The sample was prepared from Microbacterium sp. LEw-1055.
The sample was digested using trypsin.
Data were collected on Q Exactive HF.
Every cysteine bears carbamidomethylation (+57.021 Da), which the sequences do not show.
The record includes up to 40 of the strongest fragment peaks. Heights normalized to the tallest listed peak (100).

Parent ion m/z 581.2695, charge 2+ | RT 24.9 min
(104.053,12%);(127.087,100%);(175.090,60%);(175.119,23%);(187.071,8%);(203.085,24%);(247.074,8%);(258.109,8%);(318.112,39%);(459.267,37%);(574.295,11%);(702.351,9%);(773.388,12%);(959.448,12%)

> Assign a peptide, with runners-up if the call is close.
AMDAAQDAGVGR 99%

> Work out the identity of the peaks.
a2+ at 175.090, b3+ at 318.112, y5+ at 459.267, b2+ at 203.085, y1+ at 175.119, y8+ at 773.388, imm. M at 104.053, y10+ at 959.448, y6+ at 574.295, y7+ at 702.351, int(MD) at 247.074, int(DAA) at 258.109, int(DA) at 187.071

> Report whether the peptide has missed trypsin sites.
No, none.

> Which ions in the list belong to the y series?
y1, y5, y6, y7, y8 and y10.

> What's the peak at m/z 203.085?
The signal at m/z 203.085 corresponds to b2+, namely the first 2 residues (AM), charge 1+.